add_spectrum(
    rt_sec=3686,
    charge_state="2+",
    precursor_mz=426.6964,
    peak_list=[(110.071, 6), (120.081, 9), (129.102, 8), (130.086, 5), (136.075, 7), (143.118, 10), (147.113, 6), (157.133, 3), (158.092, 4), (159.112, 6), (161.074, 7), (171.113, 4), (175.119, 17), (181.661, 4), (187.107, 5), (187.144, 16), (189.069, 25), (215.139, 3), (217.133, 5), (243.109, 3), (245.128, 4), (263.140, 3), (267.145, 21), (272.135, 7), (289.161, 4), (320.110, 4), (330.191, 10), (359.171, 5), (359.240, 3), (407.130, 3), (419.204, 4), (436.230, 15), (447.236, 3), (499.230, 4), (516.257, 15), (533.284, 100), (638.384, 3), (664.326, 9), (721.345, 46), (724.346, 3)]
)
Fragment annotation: 175.119 [y1] | 289.161 [y2] | 436.230 [y3] | 533.284 [y4] | 267.145 [y4 2+] | 664.326 [y5] | 721.345 [y6] | 189.069 [b2] | 320.110 [b3] | 158.092 [y1-NH3] | 272.135 [y2-NH3] | 419.204 [y3-NH3] | 516.257 [y4-NH3] | 161.074 [a2] | 217.133 [PF-CO internal] | 245.128 [PF internal] | 359.171 [PFN internal] | 120.081 [immonium F]
Sequence: MGMPFNR
Conf.: 99%
Alternatives: none found
Chemical formula: C36H57N11O9S2; Error: +0.0 ppm; Bonds covered: 6 of 6; From protein: Succinate dehydrogenase flavoprotein subunit (sdhA, O53370); Location: 100-106; Species: Mycobacterium tuberculosis; Neutral mass: 851.378 Da

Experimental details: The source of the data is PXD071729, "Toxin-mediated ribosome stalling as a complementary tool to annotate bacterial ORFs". Taxon: Mycobacterium tuberculosis H37Rv. For digestion, trypsin was used. Spectra from Orbitrap Eclipse.